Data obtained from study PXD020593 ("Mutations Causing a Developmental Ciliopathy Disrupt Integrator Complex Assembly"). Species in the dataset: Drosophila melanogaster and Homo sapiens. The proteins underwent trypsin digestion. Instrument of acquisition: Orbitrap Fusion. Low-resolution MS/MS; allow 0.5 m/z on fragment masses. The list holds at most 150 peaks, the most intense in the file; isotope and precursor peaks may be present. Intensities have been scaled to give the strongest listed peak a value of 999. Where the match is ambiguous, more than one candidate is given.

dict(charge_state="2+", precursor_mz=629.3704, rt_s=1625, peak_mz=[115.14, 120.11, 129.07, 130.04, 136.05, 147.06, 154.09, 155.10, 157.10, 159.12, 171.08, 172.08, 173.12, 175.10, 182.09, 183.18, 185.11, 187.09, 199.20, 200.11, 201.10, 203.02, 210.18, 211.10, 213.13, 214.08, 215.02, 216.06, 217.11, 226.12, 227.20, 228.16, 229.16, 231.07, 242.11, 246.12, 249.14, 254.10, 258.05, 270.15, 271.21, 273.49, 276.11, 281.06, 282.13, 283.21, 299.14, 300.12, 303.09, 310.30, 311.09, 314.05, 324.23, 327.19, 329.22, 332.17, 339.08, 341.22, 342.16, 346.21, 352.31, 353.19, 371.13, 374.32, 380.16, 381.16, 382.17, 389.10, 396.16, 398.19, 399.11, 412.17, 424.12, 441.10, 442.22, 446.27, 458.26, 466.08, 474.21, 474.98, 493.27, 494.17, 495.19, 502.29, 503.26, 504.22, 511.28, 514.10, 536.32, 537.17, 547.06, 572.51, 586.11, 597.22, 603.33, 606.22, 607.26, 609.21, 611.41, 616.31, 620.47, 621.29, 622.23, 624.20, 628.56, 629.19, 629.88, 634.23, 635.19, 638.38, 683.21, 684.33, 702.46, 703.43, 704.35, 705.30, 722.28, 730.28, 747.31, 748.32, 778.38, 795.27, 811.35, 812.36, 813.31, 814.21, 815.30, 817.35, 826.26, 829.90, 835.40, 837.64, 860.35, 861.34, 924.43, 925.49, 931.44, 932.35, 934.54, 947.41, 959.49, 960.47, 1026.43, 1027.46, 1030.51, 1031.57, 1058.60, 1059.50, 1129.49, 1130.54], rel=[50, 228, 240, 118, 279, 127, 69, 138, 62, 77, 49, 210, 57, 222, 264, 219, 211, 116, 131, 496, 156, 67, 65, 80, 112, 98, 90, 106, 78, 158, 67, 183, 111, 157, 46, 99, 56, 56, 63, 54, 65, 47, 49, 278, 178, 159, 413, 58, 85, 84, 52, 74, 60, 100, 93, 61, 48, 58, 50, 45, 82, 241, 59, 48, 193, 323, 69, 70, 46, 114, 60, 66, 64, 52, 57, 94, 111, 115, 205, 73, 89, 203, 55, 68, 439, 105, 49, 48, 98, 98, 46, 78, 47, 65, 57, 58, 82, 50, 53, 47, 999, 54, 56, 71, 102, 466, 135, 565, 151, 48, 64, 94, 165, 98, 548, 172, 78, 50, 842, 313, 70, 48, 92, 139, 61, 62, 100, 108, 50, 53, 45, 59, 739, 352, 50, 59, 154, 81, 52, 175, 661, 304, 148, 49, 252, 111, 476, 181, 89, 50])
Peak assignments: 157.10 y1-H2O, 172.08 a2, 175.10 y1, 182.09 b2-H2O, 200.11 b2, 228.16 y2-H2O, 246.12 y2, 271.21 a3, 281.06 b3-H2O, 299.14 b3, 341.22 y3-H2O, 380.16 b4-H2O, 381.16 b4-NH3, 382.17 b4-NH3 iso1, 398.19 b4, 446.27 y4, 493.27 b5-H2O, 494.17 b5-NH3, 495.19 b5-NH3 iso1, 503.26 y5, 504.22 y5 iso1, 511.28 b5, 616.31 y6-H2O, 620.47 parent-H2O++, 634.23 y6, 635.19 y6 iso1, 747.31 y7, 748.32 y7 iso1, 812.36 b8, 813.31 b8 iso1, 860.35 y8, 861.34 y8 iso1, 959.49 y9, 960.47 y9 iso1, 1058.60 y10, 1059.50 y10 iso1
Candidate sequences:
1. QAVVILMGSLAR | 0.99
PTMs: none; Chemical formula: C55H100N16O15S; Calculated monoisotopic mass: 1256.7275 Da; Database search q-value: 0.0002; From protein: Lethal (3) 80Fj, isoform A (l(3)80Fj, Q7PLL6); Residues: 1275-1286; Organism: Drosophila melanogaster; Stretches of unproven order: Q1-A2, S9-L10